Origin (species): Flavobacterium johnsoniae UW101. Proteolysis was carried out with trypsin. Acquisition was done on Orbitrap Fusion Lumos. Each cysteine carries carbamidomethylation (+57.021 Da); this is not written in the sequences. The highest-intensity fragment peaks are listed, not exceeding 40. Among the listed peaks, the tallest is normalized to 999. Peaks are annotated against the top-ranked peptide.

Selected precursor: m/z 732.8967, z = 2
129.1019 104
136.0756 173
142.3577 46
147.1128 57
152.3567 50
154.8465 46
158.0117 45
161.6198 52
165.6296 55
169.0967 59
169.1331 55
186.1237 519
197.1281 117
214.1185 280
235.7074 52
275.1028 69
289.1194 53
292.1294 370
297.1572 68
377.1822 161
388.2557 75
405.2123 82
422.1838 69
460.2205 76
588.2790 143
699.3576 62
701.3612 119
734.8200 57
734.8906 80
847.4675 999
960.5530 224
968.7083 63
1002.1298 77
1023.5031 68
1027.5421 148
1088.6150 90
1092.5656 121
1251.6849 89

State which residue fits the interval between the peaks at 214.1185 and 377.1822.
The two peaks differ by 163.0637; this matches tyrosine (Y), residue mass 163.0633.

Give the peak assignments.
847.4675 y7
186.1237 a2
292.1294 int(YQ)
214.1185 b2
960.5530 y8
136.0756 immonium Y
377.1822 b3
588.2790 int(PQAYQ)
701.3612 int(PQAYQI)
129.1019 y1-H2O
1088.6150 y9
1251.6849 y10
405.2123 int(YQI)
460.2205 int(PQAY)
388.2557 y3
297.1572 int(PQA)
147.1128 y1

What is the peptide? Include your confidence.
1. NVYQIPQAYQIK, almost certain

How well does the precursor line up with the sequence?
That is an error of +1.1 ppm, since the calculated m/z is 732.8959.

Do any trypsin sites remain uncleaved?
Missed cleavages: none.

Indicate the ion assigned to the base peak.
m/z 847.4675: y7, the last 7 residues (PQAYQIK), charge 1+.